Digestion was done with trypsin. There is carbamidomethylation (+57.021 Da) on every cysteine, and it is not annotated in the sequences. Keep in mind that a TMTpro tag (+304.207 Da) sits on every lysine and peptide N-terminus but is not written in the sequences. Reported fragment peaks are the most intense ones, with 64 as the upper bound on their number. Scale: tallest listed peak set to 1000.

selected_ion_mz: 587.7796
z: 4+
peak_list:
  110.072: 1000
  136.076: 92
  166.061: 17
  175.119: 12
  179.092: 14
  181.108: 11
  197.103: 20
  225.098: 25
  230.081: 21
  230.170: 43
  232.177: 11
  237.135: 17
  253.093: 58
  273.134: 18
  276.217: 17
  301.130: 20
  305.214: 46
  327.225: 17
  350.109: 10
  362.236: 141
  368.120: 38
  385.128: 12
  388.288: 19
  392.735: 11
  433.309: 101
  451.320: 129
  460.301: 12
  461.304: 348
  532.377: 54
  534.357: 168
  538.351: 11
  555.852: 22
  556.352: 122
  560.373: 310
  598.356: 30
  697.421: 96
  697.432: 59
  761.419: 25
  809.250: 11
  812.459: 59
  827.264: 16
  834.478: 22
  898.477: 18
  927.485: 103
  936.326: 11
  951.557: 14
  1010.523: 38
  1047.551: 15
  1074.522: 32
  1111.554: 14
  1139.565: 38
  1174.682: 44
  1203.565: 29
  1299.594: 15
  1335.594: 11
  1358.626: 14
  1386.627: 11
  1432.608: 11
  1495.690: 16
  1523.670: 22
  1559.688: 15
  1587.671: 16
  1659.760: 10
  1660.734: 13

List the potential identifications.
GVVHDDM[+15.9949]ECSHYM[+15.9949]K (99%)

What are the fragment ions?
- 451.320: y1
- 598.356: y2
- 761.419: y3
- 898.477: y4
- 362.236: b1
- 461.304: b2
- 560.373: b3
- 697.432: b4
- 812.459: b5
- 927.485: b6
- 1074.522: b7
- 1203.565: b8
- 534.357: y2-CH4SO
- 697.421: y3-CH4SO
- 834.478: y4-CH4SO
- 1587.671: y10-CH4SO
- 1010.523: b7-CH4SO
- 1139.565: b8-CH4SO
- 1299.594: b9-CH4SO
- 1386.627: b10-CH4SO
- 1432.608: b10-H2O
- 433.309: a2
- 532.377: a3
- 197.103: internal SH-CO
- 225.098: internal SH
- 237.135: internal VH
- 253.093: internal HD
- 273.134: internal HY-CO
- 301.130: internal HY
- 368.120: internal HDD
- 385.128: internal CSH
- 110.072: imm H
- 136.076: imm Y
- 305.214: tag ion